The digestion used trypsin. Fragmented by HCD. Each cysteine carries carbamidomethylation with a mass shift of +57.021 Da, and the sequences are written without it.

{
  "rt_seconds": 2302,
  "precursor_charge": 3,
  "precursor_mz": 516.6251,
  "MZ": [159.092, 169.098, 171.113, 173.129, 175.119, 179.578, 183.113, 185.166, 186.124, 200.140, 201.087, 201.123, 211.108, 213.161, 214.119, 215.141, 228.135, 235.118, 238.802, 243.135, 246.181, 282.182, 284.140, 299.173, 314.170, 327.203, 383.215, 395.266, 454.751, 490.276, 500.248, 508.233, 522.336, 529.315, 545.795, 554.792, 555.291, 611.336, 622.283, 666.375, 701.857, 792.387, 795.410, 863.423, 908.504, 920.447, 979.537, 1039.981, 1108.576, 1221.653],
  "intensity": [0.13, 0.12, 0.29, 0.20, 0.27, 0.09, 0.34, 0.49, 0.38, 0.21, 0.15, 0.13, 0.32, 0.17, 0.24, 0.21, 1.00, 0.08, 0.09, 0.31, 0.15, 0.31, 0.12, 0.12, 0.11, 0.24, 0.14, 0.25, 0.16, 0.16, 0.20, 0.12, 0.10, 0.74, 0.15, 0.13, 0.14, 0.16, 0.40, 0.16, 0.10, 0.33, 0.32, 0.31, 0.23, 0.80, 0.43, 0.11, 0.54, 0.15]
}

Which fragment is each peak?
159.092 imm. W; 185.166 internal VI-CO; 186.124 internal NV-CO; 200.140 a2; 201.087 internal EA; 211.108 b2-NH3; 213.161 internal VI; 214.119 internal NV; 215.141 internal IE-CO; 228.135 b2; 235.118 internal HP; 243.135 internal IE; 246.181 y2; 284.140 internal PW; 314.170 internal IEA; 327.203 b3; 454.751 y7++; 490.276 y8++; 529.315 y4; 545.795 y9-H2O++; 554.792 y9++; 555.291 y9++ isotope; 611.336 y10++; 666.375 y5; 795.410 y6; 908.504 y7; 979.537 y8; 1108.576 y9; 1221.653 y10

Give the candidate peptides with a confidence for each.
- LNVIEAIEHPWVK, 99%

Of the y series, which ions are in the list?
y2, y4, y5, y6, y7, y8, y9 and y10.

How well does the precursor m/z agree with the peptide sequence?
A theoretical m/z of 516.6242 puts the error at +1.7 ppm.

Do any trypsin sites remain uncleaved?
The peptide contains none.

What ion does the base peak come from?
The identity of the m/z 228.135 peak is b2: the first 2 residues (LN), charge 1+.